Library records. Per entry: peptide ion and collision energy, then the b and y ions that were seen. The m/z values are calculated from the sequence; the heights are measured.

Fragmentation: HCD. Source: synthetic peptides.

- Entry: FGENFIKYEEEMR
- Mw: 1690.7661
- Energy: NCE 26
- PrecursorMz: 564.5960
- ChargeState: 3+
# M/Z, Abund, Annotation
175.119, 300, y(1)
205.097, 1500, b(2)
306.159, 700, y(2)
334.140, 600, b(3)
428.679, 300, y(6)²⁺
435.202, 500, y(3)
448.183, 500, b(4)
492.726, 1700, y(7)²⁺
500.250, 700, b(8)²⁺
549.268, 1600, y(8)²⁺
595.251, 400, b(5)
622.803, 1400, y(9)²⁺
679.824, 2800, y(10)²⁺
693.287, 900, y(5)
708.335, 500, b(6)
744.345, 3101, y(11)²⁺
772.856, 10000, y(12)²⁺
856.351, 1500, y(6)
984.445, 800, y(7)
1097.530, 200, y(8)

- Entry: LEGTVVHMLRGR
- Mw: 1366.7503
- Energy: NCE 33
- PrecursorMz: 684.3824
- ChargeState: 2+
# M/Z, Abund, Annotation
175.119, 2300, y(1)
232.140, 1200, y(2)
243.134, 1700, b(2)
300.155, 700, b(3)
385.216, 1000, y(6)²⁺
388.242, 300, y(3)
401.203, 800, b(4)
434.750, 1200, y(7)²⁺
484.285, 1300, y(8)²⁺
500.271, 400, b(5)
501.326, 300, y(4)
534.808, 800, y(9)²⁺
563.319, 10000, y(10)²⁺
597.327, 300, b(11)²⁺
627.840, 1600, y(11)²⁺
632.366, 1000, y(5)
736.399, 900, b(7)
769.425, 1801, y(6)
867.439, 500, b(8)
868.493, 1200, y(7)
967.562, 500, y(8)
1125.631, 500, y(10)
1136.625, 300, b(10)
1193.646, 400, b(11)

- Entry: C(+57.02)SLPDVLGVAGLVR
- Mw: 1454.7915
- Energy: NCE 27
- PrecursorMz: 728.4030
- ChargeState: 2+
# M/Z, Abund, Annotation
175.119, 200, y(1)
248.070, 1801, b(2)
274.187, 200, y(2)
361.154, 2800, b(3)
444.293, 500, y(4)
515.330, 900, y(5)
548.330, 2100, y(11)²⁺
573.234, 100, b(5)
604.872, 1300, y(12)²⁺
614.398, 300, y(6)
671.420, 2500, y(7)
672.302, 300, b(6)
784.504, 2200, y(8)
883.572, 700, y(9)
998.599, 500, y(10)
1095.652, 10000, y(11)
1208.736, 600, y(12)

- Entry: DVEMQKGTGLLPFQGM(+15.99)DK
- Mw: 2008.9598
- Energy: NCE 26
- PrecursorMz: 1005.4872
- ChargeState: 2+
# M/Z, Abund, Annotation
344.145, 2222, b(3)
466.197, 1111, y(4)
475.186, 1111, b(4)
594.255, 1111, y(5)
704.369, 1111, y(13)²⁺
833.918, 1111, y(15)²⁺
838.376, 10000, y(7)
898.440, 2222, y(16)²⁺
947.974, 2222, y(17)²⁺
951.460, 3333, y(8)
1121.566, 2222, y(10)
1172.598, 3333, b(11)
1222.614, 1111, y(11)
1279.635, 5557, y(12)
1407.730, 2222, y(13)

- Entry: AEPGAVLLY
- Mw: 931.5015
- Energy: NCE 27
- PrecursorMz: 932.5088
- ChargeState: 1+
# M/Z, Abund, Annotation
201.087, 300, b(2)
295.165, 800, y(2)
298.140, 200, b(3)
355.161, 500, b(4)
426.198, 2900, b(5)
525.267, 7300, b(6)
635.376, 200, y(6)
638.351, 8901, b(7)
732.429, 10000, y(7)
751.435, 5898, b(8)

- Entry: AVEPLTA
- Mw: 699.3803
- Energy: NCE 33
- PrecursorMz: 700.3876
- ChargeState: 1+
# M/Z, Abund, Annotation
171.113, 4199, b(2)
191.103, 3501, y(2)
300.155, 1200, b(3)
304.187, 1000, y(3)
397.208, 1200, b(4)
401.239, 10000, y(4)
510.292, 500, b(5)
530.282, 800, y(5)
611.340, 600, b(6)

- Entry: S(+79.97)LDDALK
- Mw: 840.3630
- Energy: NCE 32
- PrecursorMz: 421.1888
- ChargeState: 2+
# M/Z, Abund, Annotation
147.113, 3501, y(1)
260.197, 1899, y(2)
331.234, 1899, y(3)
337.690, 100, y(6)²⁺
446.261, 2300, y(4)
561.288, 10000, y(5)
674.372, 1801, y(6)

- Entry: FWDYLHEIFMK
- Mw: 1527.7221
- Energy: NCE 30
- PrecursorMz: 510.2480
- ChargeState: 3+
# M/Z, Abund, Annotation
147.113, 2700, y(1)
278.153, 1801, y(2)
334.155, 1400, b(2)
402.707, 2700, y(6)²⁺
425.222, 1500, y(3)
449.182, 500, b(3)
459.249, 1600, y(7)²⁺
496.219, 300, b(7)²⁺
538.306, 1100, y(4)
540.781, 2400, y(8)²⁺
552.761, 100, b(8)²⁺
598.294, 10000, y(9)²⁺
667.348, 2400, y(5)
691.334, 6299, y(10)²⁺
804.407, 4399, y(6)
917.491, 1700, y(7)
991.431, 200, b(7)
1080.555, 1000, y(8)
1104.515, 1000, b(8)
1195.582, 800, y(9)
1251.583, 100, b(9)

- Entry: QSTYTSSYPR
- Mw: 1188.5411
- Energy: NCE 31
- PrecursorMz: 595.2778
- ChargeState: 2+
# M/Z, Abund, Annotation
175.119, 600, y(1)
216.098, 1100, b(2)
272.172, 1801, y(2)
317.146, 600, b(3)
435.235, 700, y(3)
437.209, 100, y(7)²⁺
522.267, 1801, y(4)
609.299, 5200, y(5)
710.347, 10000, y(6)
873.410, 3101, y(7)
974.458, 4399, y(8)
1061.490, 1801, y(9)

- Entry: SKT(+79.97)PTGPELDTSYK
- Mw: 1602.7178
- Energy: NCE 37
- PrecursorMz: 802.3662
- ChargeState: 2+
# M/Z, Abund, Annotation
147.113, 4700, y(1)
216.134, 10000, b(2)
310.176, 3101, y(2)
397.148, 1300, b(3)
397.208, 2000, y(3)
476.735, 1300, y(8)²⁺
498.256, 3799, y(4)
604.296, 700, y(11)²⁺
613.283, 2800, y(5)
726.367, 2800, y(6)
952.462, 3601, y(8)
1009.484, 6401, y(9)
1110.531, 2100, y(10)
1207.584, 8301, y(11)

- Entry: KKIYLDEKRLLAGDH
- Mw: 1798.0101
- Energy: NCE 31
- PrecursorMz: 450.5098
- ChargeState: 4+
# M/Z, Abund, Annotation
129.102, 7046, b(2)²⁺
156.077, 10000, y(1)
200.085, 227, y(4)²⁺
257.197, 568, b(2)
267.176, 114, b(4)²⁺
271.104, 1023, y(2)
303.847, 341, y(8)³⁺
323.718, 227, b(5)²⁺
328.125, 2046, y(3)
346.861, 5454, y(9)³⁺
370.281, 682, b(3)
381.231, 227, b(6)²⁺
385.204, 909, y(10)³⁺
391.219, 795, y(7)²⁺
399.162, 4431, y(4)
422.898, 909, y(11)³⁺
445.753, 114, b(7)²⁺
455.267, 3865, y(8)²⁺
477.253, 1023, y(12)³⁺
512.246, 909, y(5)
514.947, 1591, y(13)³⁺
519.788, 4431, y(9)²⁺
533.345, 909, b(4)
548.654, 454, b(14)³⁺
557.646, 4319, y(14)³⁺
577.302, 8296, y(10)²⁺
625.330, 1023, y(6)
633.844, 4204, y(11)²⁺
646.429, 227, b(5)
715.375, 4658, y(12)²⁺
761.456, 1250, b(6)
771.917, 1136, y(13)²⁺
781.432, 227, y(7)

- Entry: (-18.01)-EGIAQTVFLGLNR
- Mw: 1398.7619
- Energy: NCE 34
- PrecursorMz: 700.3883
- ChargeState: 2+
# M/Z, Abund, Annotation
175.119, 1200, y(1)
282.145, 4099, b(3)
289.162, 1400, y(2)
353.182, 3501, b(4)
402.246, 700, y(3)
459.267, 6299, y(4)
460.272, 800, y(8)²⁺
481.241, 1300, b(5)
572.352, 3701, y(5)
582.288, 2000, b(6)
681.357, 300, b(7)
719.420, 10000, y(6)
818.488, 4900, y(7)
828.425, 200, b(8)
919.536, 8398, y(8)
1047.595, 1600, y(9)
1118.632, 300, y(10)

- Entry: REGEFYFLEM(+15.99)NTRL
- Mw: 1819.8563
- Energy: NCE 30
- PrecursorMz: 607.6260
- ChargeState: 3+
# M/Z, Abund, Annotation
288.203, 800, y(2)
325.668, 300, y(5)²⁺
389.251, 600, y(3)
390.189, 900, y(6)²⁺
391.677, 400, b(6)²⁺
446.731, 500, y(7)²⁺
465.211, 500, b(7)²⁺
472.215, 1400, b(4)
503.294, 2400, y(4)
619.283, 6001, b(5)
650.329, 3601, y(5)
779.372, 6899, y(6)
782.347, 10000, b(6)
845.388, 500, b(13)²⁺
892.456, 3501, y(7)
929.415, 7598, b(7)
1039.524, 1000, y(8)
1042.499, 1000, b(8)
1171.542, 800, b(9)

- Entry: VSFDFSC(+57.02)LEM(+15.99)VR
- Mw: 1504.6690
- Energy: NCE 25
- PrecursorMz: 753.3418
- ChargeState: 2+
# M/Z, Abund, Annotation
175.119, 1500, y(1)
187.108, 2300, b(2)
274.187, 1000, y(2)
334.176, 300, b(3)
421.223, 1700, y(3)
449.203, 2300, b(4)
529.244, 1200, y(8)²⁺
550.265, 3799, y(4)
586.757, 200, y(9)²⁺
596.271, 900, b(5)
660.292, 4600, y(10)²⁺
663.349, 2700, y(5)
683.304, 400, b(6)
703.808, 1100, y(11)²⁺
823.380, 4700, y(6)
910.412, 10000, y(7)
1057.480, 5200, y(8)
1172.507, 5000, y(9)
1232.496, 300, b(10)
1319.576, 1899, y(10)
1406.608, 1000, y(11)